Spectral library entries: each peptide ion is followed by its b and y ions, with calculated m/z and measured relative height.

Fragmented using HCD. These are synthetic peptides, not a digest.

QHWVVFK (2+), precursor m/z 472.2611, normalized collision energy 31
147.113 100 y1
266.125 15 b2
294.181 85 y2
339.702 1 y5²⁺
393.250 34 y3
399.208 1 b6²⁺
408.232 18 y6²⁺
452.204 8 b3
492.318 19 y4
551.273 3 b4
650.341 6 b5
678.397 48 y5
797.409 4 b6
815.456 7 y6

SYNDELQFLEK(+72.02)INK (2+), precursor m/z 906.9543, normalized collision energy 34
147.113 22 y1
251.103 58 b2
261.156 95 y2
365.146 17 b3
374.240 49 y3
480.173 29 b4
574.356 76 y4
609.215 15 b5
703.398 74 y5
722.299 8 b6
816.483 64 y6
850.358 5 b7
963.551 100 y7
997.426 5 b8
1091.609 54 y8
1204.694 48 y9
1333.736 19 y10
1448.763 20 y11
1562.806 12 y12

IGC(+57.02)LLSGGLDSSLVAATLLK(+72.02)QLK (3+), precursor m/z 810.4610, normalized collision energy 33
147.113 32 y1
171.113 27 b2
260.197 19 y2
388.255 34 y3
588.372 86 y4
701.365 9 b7
701.456 95 y5
758.387 5 b8
814.540 46 y6
915.587 86 y7
986.624 88 y8
1057.662 100 y9
1156.730 44 y10
1269.814 6 y11

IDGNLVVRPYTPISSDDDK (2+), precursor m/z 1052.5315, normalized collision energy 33
147.113 41 y1
229.118 16 b2
262.140 92 y2
286.140 9 b3
377.167 56 y3
400.183 43 b4
492.194 21 y4
513.267 13 b5
579.226 38 y5
612.335 5 b6
666.258 100 y6
711.404 5 b7
779.342 7 y7
796.402 11 y14²⁺
852.944 9 y15²⁺
867.505 35 b8
876.395 80 y8
909.965 7 y16²⁺
938.476 90 y17²⁺
977.442 17 y9
995.989 16 y18²⁺
1127.621 14 b10
1228.668 55 b11
1237.558 30 y11
1325.721 7 b12
1393.659 27 y12
1438.805 51 b13
1492.728 29 y13
1525.837 19 b14
1591.796 18 y14
1612.869 6 b15
1704.880 6 y15
1727.896 26 b16
1842.923 27 b17
1957.950 14 b18

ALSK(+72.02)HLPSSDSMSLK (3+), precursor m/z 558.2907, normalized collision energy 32
147.113 41 y1
185.128 46 b2
260.197 7 y2
305.171 5 b5²⁺
347.229 21 y3
361.713 2 b6²⁺
410.240 1 b7²⁺
476.226 21 y9²⁺
478.269 3 y4
497.272 6 b9²⁺
532.768 1 y10²⁺
554.785 2 b10²⁺
565.301 18 y5
601.298 11 y11²⁺
609.336 15 b5
663.822 2 b12²⁺
680.328 10 y6
701.356 6 y12²⁺
707.338 2 b13²⁺
722.420 14 b6
744.872 61 y13²⁺
767.360 17 y7
801.414 4 y14²⁺
854.392 21 y8
906.504 1 b8
951.445 100 y9
1064.529 18 y10
1108.563 1 b10
1201.588 5 y11

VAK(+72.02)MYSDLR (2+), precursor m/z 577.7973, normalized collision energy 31
171.113 24 b2
175.119 15 y1
288.203 79 y2
327.166 1 y5²⁺
333.170 1 b5²⁺
371.229 59 b3
392.687 1 y6²⁺
490.262 20 y4
492.745 16 y7²⁺
502.269 2 b4
528.263 2 y8²⁺
653.325 72 y5
665.333 1 b5
752.365 1 b6
784.366 100 y6
867.392 1 b7
984.482 43 y7
1055.519 17 y8

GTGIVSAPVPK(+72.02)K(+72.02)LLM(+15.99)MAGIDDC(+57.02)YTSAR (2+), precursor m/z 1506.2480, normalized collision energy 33
159.076 17 b2
175.119 100 y1
216.098 33 b3
246.156 25 y2
329.182 80 b4
333.188 49 y3
428.250 43 b5
434.236 47 y4
586.320 56 b7
597.299 23 y5
1157.489 31 y10

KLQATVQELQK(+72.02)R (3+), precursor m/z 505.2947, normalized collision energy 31
175.119 54 y1
242.186 4 b2
252.150 8 y3²⁺
271.668 7 b5²⁺
308.692 10 y4²⁺
321.203 3 b6²⁺
370.245 13 b3
373.214 1 y5²⁺
375.235 34 y2
385.232 4 b7²⁺
437.243 6 y6²⁺
441.282 15 b4
449.753 6 b8²⁺
503.294 100 y3
542.330 36 b5
616.378 68 y4
641.398 39 b6
693.391 1 y11²⁺
745.420 73 y5
769.457 15 b7
873.479 23 y6
898.499 18 b8
972.547 1 y7
1011.583 2 b9
1073.595 1 y8
1144.632 1 y9

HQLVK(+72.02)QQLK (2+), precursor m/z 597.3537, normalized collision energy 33
147.113 24 y1
260.197 17 y2
266.125 76 b2
339.700 15 b5²⁺
358.719 1 y5²⁺
379.209 20 b3
388.255 12 y3
403.730 7 b6²⁺
408.253 3 y6²⁺
467.759 8 b7²⁺
478.277 30 b4
516.314 17 y4
524.301 5 b8²⁺
528.824 2 y8²⁺
678.393 25 b5
716.430 41 y5
806.452 24 b6
815.499 38 y6
928.583 100 y7
934.510 27 b7
1047.595 8 b8
1056.641 46 y8

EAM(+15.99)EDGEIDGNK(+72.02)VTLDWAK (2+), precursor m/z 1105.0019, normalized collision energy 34
147.113 38 y1
201.087 24 b2
218.150 61 y2
348.122 38 b3
404.229 70 y3
519.256 75 y4
592.192 8 b5
632.340 35 y5
733.388 100 y6
832.456 29 y7
1032.572 17 y8
1203.637 30 y10
1318.664 36 y11
1431.748 17 y12

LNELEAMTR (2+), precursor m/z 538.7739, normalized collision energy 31
175.119 62 y1
228.134 89 b2
276.167 27 y2
304.147 6 y5²⁺
357.177 46 b3
360.689 4 y6²⁺
470.261 18 b4
478.244 61 y4
607.287 100 y5
720.371 72 y6
849.413 85 y7
963.456 38 y8

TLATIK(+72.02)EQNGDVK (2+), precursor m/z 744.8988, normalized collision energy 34
147.113 18 y1
215.139 86 b2
246.181 19 y2
286.176 26 b3
361.208 3 y3
387.224 16 b4
418.230 10 y4
495.249 11 y8²⁺
532.273 20 y5
551.791 5 y9²⁺
660.331 21 y6
789.374 51 y7
989.490 100 y8
1102.574 37 y9
1203.622 48 y10
1274.659 47 y11

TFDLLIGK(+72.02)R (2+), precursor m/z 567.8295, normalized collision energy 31
175.119 49 y1
249.123 47 b2
273.174 5 y4²⁺
364.150 86 b3
375.235 10 y2
386.258 1 y6²⁺
432.257 72 y3
477.234 10 b4
480.774 1 b8²⁺
517.306 2 y8²⁺
545.341 96 y4
590.318 5 b5
658.425 83 y5
771.509 32 y6
886.536 100 y7
1033.604 3 y8